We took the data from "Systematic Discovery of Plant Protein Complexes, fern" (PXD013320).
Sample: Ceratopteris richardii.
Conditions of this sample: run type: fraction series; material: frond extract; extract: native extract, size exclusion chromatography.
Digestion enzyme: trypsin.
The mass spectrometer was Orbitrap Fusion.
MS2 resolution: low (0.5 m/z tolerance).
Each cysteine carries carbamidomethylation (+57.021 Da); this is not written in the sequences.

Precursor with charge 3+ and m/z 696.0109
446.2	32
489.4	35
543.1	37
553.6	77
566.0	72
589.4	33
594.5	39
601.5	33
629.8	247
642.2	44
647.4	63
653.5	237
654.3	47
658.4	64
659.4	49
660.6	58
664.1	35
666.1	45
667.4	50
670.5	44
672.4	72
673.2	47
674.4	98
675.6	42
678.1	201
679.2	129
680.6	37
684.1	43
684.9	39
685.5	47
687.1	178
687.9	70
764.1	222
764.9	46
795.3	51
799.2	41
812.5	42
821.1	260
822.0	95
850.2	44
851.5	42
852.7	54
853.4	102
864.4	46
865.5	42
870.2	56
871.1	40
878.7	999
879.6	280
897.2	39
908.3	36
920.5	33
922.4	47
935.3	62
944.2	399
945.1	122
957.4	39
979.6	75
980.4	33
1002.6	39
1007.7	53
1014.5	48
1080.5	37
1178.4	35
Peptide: AGAMDNGDGIAVGWLGHAVFK
ID confidence: 99%
Could also be: -
Elemental formula: C93H140N26O27S | Monoisotopic mass: 2085.0102 Da | Mass error: +0.3 ppm | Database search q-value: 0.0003 | Order taken from the database: A1-G2, G7-D8, G9-V12, G13-G16, H17-K21
Labelled peaks:
446.2	32 b5
489.4	35 none
543.1	37 none
553.6	77 none
566.0	72 none
589.4	33 none
594.5	39 none
601.5	33 y5
629.8	247 y18+++
642.2	44 none
647.4	63 none
653.5	237 y19+++
654.3	47 none
658.4	64 none
659.4	49 none
660.6	58 none
664.1	35 none
666.1	45 none
667.4	50 none
670.5	44 none
672.4	72 none
673.2	47 none
674.4	98 none
675.6	42 none
678.1	201 y13++
679.2	129 none
680.6	37 none
684.1	43 none
684.9	39 none
685.5	47 none
687.1	178 none
687.9	70 none
764.1	222 y15++
764.9	46 none
795.3	51 none
799.2	41 none
812.5	42 none
821.1	260 y16++
822.0	95 none
850.2	44 none
851.5	42 none
852.7	54 none
853.4	102 none
864.4	46 none
865.5	42 none
870.2	56 none
871.1	40 none
878.7	999 y17++
879.6	280 none
897.2	39 none
908.3	36 none
920.5	33 none
922.4	47 none
935.3	62 none
944.2	399 y18++
945.1	122 none
957.4	39 none
979.6	75 y19++
980.4	33 none
1002.6	39 none
1007.7	53 none
1014.5	48 y9
1080.5	37 none
1178.4	35 none